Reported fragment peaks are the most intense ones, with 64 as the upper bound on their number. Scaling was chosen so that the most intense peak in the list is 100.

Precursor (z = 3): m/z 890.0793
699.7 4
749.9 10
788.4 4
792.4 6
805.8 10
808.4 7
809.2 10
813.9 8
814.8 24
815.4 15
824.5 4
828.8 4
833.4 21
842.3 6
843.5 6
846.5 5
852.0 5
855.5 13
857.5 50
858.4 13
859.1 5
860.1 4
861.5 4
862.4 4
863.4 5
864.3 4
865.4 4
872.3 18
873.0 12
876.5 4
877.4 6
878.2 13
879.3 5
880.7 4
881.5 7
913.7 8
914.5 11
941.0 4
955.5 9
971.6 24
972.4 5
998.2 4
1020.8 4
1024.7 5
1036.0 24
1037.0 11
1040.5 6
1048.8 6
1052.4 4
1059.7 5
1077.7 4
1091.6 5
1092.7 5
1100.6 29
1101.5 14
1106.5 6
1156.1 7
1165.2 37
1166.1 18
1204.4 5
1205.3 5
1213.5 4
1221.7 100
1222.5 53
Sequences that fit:
1) IILEEEDLSQNDDEDFVETMKR | very likely, 90%
PTMs: none; Precursor error: -2.3 ppm; Protein: Uncharacterized protein (A0A8W8IFK9); Organism: Magallana gigas; Precursor neutral mass: 2667.216 Da; Order taken from the database: S9-Q10, N11-R22
Fragment ions: 749.9 y_12++, 857.5 y_14++, 971.6 y_16++, 1036.0 y_17++, 1100.6 y_18++, 1165.2 y_19++, 1221.7 y_20++, 814.8 y_20+++, 842.3 b_7, 955.5 b_8

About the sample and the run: The sample analysed here came from Magallana gigas. Experimental condition: material: gill mitochondria; extract: phosphoprotein-enriched mitochondrial proteins. Proteolysis: trypsin. Fragment tolerance: 0.5 m/z.